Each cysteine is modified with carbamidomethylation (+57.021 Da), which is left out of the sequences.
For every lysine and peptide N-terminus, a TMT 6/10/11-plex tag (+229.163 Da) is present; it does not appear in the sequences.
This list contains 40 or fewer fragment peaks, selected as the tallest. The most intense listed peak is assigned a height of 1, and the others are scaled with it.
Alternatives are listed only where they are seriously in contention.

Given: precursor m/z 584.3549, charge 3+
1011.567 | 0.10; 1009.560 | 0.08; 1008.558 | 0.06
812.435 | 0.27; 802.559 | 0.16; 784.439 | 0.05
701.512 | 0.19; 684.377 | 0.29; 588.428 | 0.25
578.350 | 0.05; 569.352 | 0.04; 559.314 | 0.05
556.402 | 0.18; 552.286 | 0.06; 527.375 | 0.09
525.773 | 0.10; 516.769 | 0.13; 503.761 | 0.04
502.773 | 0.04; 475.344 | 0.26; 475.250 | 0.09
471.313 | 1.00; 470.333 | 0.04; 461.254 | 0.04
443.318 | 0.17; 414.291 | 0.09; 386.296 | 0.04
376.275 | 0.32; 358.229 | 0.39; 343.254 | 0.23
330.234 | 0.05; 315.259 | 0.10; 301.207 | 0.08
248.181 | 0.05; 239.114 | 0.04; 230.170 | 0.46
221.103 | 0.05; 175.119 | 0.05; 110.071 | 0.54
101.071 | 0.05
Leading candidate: IPEDQHTLLVK
Estimated confidence: 99%
Modified residues: only the fixed ones
Formula: C74[13C]8H137N17[15N]2O22
Calculated mass: 1750.0395 Da
Error: +1.9 ppm
Backbone bonds with an ion: 9 of 10
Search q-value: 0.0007
Fragment ions:
ion	m/z
imm(Q)	101.071
imm(H)	110.071
int(HT-H2O)	221.103
whole tag	230.170
int(HT)	239.114
a1	315.259
b1	343.254
y1	376.275
b6 2+	475.250
y2	475.344
b7-H2O 2+	516.769
b7 2+	525.773
b3	569.352
precursor-H2O 3+	578.350
y3	588.428
b4	684.377
y4	701.512
a5	784.439
y5	802.559
b5	812.435

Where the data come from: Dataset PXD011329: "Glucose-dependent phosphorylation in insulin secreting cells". The material is from Rattus norvegicus. RIPA lysis, TCEP reduction, iodoacetamide alkylation, methanol/chloroform precipitation, trypsin/LysC digestion, TMT10plex labelling and pooling, TiO2 phosphopeptide enrichment; nano RP-LC MS/MS on an LTQ Orbitrap Elite with C18 PepMap columns. Sample conditions: strain: INS-1E; material: cell lysate; medium: Krebs-Ringer bicarbonate HEPES buffer; multiplexed conditions: high glucose 16.7 mM and low glucose 2.5 mM at 5, 30 and 60 min. Proteins were digested with trypsin. The data come from LTQ Orbitrap Elite.